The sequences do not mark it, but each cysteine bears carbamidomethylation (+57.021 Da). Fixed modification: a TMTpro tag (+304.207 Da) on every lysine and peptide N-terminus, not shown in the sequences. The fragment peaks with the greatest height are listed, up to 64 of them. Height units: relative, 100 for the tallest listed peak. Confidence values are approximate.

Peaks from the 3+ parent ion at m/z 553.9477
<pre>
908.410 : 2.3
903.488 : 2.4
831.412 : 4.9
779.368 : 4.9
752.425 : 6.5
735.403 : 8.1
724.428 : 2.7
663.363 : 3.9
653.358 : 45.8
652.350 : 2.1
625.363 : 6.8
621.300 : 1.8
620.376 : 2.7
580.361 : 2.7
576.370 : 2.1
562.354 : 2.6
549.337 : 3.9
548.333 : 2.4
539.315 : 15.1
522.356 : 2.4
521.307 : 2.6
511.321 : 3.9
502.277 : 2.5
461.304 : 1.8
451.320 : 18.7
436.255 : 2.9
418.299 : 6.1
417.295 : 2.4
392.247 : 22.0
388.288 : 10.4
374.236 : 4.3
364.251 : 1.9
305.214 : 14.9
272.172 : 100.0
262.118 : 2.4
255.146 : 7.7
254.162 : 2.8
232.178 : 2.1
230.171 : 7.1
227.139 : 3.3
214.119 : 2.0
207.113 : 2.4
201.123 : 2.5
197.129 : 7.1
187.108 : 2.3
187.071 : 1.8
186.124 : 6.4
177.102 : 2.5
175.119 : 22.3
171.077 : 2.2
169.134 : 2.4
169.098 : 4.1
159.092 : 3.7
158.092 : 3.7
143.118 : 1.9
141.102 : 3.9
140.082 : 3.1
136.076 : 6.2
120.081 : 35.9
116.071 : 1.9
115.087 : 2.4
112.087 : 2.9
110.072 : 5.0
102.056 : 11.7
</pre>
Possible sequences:
- SFNVEGTSFDPR (confidence 99%)
Mods: only the fixed ones
Calculated mass: 1658.8225 Da
Intensity explained: 70%
Bond coverage: 8 of 11
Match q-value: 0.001
Stretches of unproven order: G6-T7, S8-D10
Marked peaks: Imm-E (102.056), Imm-R-NH3 (112.087), Imm-F (120.081), y1-NH3 (158.092), y1 (175.119), internal NV-CO (186.124), internal EG (187.071), internal NV (214.119), y2-H2O (254.162), y2-NH3 (255.146), internal FN (262.118), y2 (272.172), cleaved tag (305.214), a1 (364.251), b1 (392.247), a2 (511.321), b2-H2O (521.307), b2 (539.315), y5 (621.300), a3 (625.363), b3 (653.358), a4 (724.428), b4-NH3 (735.403), b4 (752.425), y7 (779.368), y8 (908.410)

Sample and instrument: Source species: Arabidopsis thaliana. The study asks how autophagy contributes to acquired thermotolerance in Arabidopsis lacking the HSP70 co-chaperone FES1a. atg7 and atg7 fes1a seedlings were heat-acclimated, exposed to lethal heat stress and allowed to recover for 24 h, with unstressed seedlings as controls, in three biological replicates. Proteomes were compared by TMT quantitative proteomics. Experimental condition: material: seedlings; medium: MS solid medium. The peptides come from proteins digested with trypsin. MS instrument: Q Exactive HF | fragmentation: HCD.